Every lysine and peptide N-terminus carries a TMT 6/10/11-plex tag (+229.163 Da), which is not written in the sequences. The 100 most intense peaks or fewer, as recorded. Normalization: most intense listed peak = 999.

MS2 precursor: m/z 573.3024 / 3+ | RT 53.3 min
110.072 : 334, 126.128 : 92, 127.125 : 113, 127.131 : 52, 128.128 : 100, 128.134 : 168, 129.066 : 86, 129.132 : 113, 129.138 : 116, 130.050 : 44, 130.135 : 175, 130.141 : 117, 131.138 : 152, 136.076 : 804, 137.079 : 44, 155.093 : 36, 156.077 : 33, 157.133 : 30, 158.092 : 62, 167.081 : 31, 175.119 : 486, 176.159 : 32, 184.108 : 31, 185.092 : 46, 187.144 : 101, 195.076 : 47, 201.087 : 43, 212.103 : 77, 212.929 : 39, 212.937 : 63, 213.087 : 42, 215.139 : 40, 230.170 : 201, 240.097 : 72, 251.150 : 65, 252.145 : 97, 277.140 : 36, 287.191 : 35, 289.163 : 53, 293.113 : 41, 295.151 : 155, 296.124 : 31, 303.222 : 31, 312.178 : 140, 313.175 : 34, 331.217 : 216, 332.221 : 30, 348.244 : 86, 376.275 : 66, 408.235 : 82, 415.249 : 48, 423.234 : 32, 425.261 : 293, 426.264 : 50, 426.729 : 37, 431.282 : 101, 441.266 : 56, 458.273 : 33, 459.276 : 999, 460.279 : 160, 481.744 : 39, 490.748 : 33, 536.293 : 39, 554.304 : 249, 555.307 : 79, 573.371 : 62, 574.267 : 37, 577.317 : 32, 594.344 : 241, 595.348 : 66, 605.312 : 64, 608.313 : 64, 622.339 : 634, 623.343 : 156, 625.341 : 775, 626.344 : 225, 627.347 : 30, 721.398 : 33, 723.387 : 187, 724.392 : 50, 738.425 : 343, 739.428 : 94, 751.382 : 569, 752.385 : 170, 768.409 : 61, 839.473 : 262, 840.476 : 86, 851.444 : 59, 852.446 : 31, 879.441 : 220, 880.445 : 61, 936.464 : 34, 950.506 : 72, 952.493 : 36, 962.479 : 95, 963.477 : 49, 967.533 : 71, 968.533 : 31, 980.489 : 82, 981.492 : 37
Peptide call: TQYEQTLAELHR [secure, 99%]
Mods: only the fixed ones
Chemical formula: C72[13C]4H121N20[15N]O24
Theoretical neutral mass: 1716.8998 Da
Error: -8.4 ppm
Matched intensity: 88%
Cleavages seen: 11 of 11
From protein: Protein kinase C and casein kinase substrate in neurons 3 (PACSIN3, A0A9L0SS49)
Residues: 224-235
Explained peaks: 175.119 [y1+], 312.178 [y2+], 425.261 [y3+], 554.304 [y4+], 625.341 [y5+], 313.175 [y5++], 738.425 [y6+], 839.473 [y7+], 967.533 [y8+], 331.217 [b1+], 459.276 [b2+], 622.339 [b3+], 751.382 [b4+], 879.441 [b5+], 980.489 [b6+], 158.092 [y1-NH3+], 295.151 [y2-NH3+], 408.235 [y3-NH3+], 536.293 [y4-H2O+], 608.313 [y5-NH3+], 721.398 [y6-NH3+], 950.506 [y8-NH3+], 441.266 [b2-H2O+], 605.312 [b3-NH3+], 962.479 [b6-H2O+], 303.222 [a1+], 431.282 [a2+], 594.344 [a3+], 723.387 [a4+], 851.444 [a5+], 952.493 [a6+], 187.144 [TL-CO internal], 201.087 [AE internal], 215.139 [TL internal], 251.150 [LH internal], 293.113 [YE internal], 110.072 [Imm-H], 136.076 [Imm-Y], 230.170 [whole tag], 126.128 [reporter], 127.125 [reporter], 127.131 [reporter], 128.128 [reporter], 128.134 [reporter], 129.132 [reporter], 129.138 [reporter], 130.135 [reporter], 130.141 [reporter], 131.138 [reporter], 137.079 [Imm-Y isotope], 332.221 [b1+ isotope], 426.264 [y3+ isotope], 460.279 [b2+ isotope], 555.307 [y4+ isotope], 595.348 [a3+ isotope], 623.343 [b3+ isotope], 626.344 [y5+ isotope], 627.347 [y5+ 2nd isotope], 724.392 [a4+ isotope], 739.428 [y6+ isotope], 752.385 [b4+ isotope], 840.476 [y7+ isotope], 852.446 [a5+ isotope], 880.445 [b5+ isotope], 963.477 [b6-H2O+ isotope], 968.533 [y8+ isotope], 981.492 [b6+ isotope]

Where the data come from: Biological source: Equus caballus. Cleaved with trypsin. Which instrument? Q Exactive HF.